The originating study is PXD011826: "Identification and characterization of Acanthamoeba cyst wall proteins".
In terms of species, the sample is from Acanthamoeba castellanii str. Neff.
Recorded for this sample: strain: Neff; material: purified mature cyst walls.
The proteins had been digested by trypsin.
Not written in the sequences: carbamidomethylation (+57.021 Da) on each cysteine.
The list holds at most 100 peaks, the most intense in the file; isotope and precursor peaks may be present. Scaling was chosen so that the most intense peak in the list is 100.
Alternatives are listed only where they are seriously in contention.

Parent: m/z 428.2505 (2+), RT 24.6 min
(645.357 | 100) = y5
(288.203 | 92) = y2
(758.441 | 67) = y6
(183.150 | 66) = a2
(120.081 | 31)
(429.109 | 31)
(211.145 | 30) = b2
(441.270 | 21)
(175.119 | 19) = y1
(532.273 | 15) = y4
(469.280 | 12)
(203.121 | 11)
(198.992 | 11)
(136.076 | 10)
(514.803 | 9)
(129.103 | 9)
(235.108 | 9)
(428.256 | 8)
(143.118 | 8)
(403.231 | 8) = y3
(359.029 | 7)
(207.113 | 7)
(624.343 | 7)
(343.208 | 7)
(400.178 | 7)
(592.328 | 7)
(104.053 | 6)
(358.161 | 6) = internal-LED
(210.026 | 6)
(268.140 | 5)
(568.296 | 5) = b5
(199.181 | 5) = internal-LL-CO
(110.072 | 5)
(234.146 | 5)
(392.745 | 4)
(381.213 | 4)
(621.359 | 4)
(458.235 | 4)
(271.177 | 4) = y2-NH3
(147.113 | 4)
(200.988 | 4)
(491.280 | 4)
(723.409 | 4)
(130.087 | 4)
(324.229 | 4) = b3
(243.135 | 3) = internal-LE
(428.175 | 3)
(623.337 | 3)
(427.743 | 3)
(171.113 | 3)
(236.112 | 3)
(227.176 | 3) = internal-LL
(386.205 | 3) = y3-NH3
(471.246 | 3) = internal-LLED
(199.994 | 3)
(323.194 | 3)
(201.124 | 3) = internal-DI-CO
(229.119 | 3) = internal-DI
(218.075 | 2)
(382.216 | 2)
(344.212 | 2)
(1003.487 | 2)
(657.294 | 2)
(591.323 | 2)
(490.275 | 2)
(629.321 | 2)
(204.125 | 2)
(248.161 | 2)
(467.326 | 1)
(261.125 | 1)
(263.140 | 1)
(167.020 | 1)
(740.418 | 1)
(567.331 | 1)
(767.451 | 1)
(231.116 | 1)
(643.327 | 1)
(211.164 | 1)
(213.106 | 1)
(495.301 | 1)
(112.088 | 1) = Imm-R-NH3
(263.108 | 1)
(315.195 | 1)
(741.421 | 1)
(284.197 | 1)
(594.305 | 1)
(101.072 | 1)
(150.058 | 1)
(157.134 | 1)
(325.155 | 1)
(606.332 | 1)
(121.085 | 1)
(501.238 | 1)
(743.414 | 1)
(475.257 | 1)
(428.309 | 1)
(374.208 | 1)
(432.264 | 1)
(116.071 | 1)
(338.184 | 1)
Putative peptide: PLLEDIR - 80% / PLIEDLR - 15%
Mass alone cannot separate the I and L versions.
Measured neutral mass: 854.486 Da